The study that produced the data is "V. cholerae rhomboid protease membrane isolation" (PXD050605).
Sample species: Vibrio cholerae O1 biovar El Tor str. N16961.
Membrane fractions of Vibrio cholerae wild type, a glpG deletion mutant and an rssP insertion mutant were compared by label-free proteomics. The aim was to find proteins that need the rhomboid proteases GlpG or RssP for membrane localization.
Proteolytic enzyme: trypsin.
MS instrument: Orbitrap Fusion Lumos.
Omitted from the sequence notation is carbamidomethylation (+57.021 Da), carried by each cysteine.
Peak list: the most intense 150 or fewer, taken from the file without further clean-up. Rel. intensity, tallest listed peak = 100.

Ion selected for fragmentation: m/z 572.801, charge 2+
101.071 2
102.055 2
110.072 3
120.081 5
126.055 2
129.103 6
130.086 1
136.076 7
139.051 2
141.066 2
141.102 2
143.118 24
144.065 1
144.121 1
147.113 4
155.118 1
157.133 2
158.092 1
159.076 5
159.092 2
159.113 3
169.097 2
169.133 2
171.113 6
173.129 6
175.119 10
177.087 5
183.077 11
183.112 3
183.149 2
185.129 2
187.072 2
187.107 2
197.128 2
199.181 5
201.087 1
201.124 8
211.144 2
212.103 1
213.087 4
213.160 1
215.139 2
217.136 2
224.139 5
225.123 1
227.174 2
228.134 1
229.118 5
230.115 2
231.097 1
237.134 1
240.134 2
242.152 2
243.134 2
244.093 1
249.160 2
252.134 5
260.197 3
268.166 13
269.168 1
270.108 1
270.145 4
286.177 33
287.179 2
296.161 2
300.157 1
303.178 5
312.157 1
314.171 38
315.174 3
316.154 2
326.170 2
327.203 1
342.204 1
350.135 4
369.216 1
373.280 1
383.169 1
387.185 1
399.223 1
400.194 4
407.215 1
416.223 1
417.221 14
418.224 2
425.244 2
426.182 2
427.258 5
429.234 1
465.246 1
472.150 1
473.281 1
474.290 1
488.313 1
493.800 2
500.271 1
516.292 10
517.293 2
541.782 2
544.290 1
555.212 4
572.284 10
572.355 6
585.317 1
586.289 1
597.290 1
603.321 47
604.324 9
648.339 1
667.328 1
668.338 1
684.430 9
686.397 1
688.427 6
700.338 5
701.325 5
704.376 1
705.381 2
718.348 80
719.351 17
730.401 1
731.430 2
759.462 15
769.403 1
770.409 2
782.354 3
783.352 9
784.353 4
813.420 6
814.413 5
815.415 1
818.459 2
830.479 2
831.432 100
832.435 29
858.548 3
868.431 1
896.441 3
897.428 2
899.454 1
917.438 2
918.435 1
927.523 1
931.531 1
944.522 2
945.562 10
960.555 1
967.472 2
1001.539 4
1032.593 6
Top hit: (ac)-TGILDSVNQR
Estimated probability: 0.99
PTMs: acetylation on the N-terminus | Chemical formula: C47H81N15O18 | Explained intensity: 65% | Cleavages seen: 9 of 9 | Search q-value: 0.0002 | Source protein: Chemotaxis protein CheV (VC_2202, Q9KQ05) | Residues: 2-11 | Taxon: Vibrio cholerae | Precursor neutral mass: 1143.587 Da
Labelled peaks:
imm. Q 101.071
internal GI-CO 143.118
b1 144.065
internal GI-CO M+1 144.121
y1-NH3 158.092
internal SV-CO 159.113
internal SV-H2O 169.097
internal GI 171.113
y1 175.119
b2-H2O 183.077
internal SV 187.107
internal IL-CO 199.181
b2 201.087
internal LD-CO 201.124
internal IL 227.174
internal LD 229.118
a3 286.177
a3 M+1 287.179
b3-H2O 296.161
y2 303.178
b3 314.171
b3 M+1 315.174
internal LDS 316.154
internal ILD 342.204
internal GILD 399.223
y3-NH3 400.194
y7-H2O 2+ 407.215
y7 2+ 416.223
y3 417.221
y3 M+1 418.224
b4 427.258
internal ILDS 429.234
y4 516.292
y4 M+1 517.293
y5-H2O 585.317
y5-NH3 586.289
y5 603.321
y5 M+1 604.324
y6-H2O 700.338
y6-NH3 701.325
y6 718.348
y6 M+1 719.351
y7-H2O 813.420
y7-NH3 814.413
y7-NH3 M+1 815.415
y7 831.432
y7 M+1 832.435
y8 944.522
y9 1001.539